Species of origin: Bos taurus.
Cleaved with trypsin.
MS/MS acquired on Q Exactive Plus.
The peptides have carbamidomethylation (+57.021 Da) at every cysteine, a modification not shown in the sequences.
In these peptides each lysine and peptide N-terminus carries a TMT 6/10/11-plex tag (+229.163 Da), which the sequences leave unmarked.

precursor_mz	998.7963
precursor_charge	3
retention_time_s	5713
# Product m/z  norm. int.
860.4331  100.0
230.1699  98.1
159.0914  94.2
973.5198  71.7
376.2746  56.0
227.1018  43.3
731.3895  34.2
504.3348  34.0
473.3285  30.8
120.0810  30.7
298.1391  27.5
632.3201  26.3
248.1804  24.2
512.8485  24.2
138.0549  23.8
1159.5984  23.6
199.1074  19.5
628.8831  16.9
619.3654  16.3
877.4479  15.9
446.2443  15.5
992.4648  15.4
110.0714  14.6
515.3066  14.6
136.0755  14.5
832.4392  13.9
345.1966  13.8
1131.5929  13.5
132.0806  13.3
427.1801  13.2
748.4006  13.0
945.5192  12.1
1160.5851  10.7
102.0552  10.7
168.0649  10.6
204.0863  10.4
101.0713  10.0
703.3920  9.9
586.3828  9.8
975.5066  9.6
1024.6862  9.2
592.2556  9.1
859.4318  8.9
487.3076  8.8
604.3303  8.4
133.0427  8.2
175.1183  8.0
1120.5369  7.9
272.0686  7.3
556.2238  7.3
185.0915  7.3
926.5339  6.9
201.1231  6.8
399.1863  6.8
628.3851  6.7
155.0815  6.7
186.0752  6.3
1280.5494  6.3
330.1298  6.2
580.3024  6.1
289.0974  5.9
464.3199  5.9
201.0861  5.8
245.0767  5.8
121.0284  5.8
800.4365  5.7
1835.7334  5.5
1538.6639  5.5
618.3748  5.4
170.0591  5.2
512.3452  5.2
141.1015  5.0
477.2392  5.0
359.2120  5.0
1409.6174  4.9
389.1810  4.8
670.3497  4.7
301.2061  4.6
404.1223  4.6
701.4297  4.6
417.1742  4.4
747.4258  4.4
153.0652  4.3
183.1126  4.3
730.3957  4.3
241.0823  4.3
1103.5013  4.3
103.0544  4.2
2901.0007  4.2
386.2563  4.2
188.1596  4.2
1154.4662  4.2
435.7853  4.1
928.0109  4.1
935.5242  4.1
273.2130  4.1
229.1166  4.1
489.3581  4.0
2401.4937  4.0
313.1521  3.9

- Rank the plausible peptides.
  DTWVELWPEAEECQDEEN[Deamidated]QK, 0.98

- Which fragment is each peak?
  101.0713 (imm. Q), 102.0552 (imm. E), 133.0427 (imm. C(cam)), 159.0914 (imm. W), 199.1074 (PE-CO internal), 201.0861 (EA internal), 201.1231 (VE-CO internal), 227.1018 (PE internal), 229.1166 (VE internal), 230.1699 (intact tag), 245.0767 (DE internal), 289.0974 (CQ internal), 298.1391 (PEA internal), 330.1298 (EAE internal), 345.1966 (b1), 376.2746 (y1), 404.1223 (CQD internal), 427.1801 (PEAE internal), 446.2443 (b2), 487.3076 (y2-NH3), 504.3348 (y2), 556.2238 (PEAEE internal), 604.3303 (a3), 619.3654 (y3), 632.3201 (b3), 703.3920 (a4), 730.3957 (y4-H2O), 731.3895 (b4), 748.4006 (y4), 832.4392 (a5), 859.4318 (y5-H2O), 860.4331 (b5), 877.4479 (y5), 945.5192 (a6), 973.5198 (b6), 992.4648 (y6), 1103.5013 (y7-NH3), 1120.5369 (y7), 1159.5984 (b7), 1280.5494 (y8), 1409.6174 (y9), 1538.6639 (y10)

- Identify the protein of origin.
  Complement C3 (C3, Q2UVX4), residues 1623 to 1642.

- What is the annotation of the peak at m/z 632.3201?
  What appears at m/z 632.3201 is b3, namely the first 3 residues (DTW), charge 1+.

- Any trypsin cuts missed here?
  Missed cleavages: none.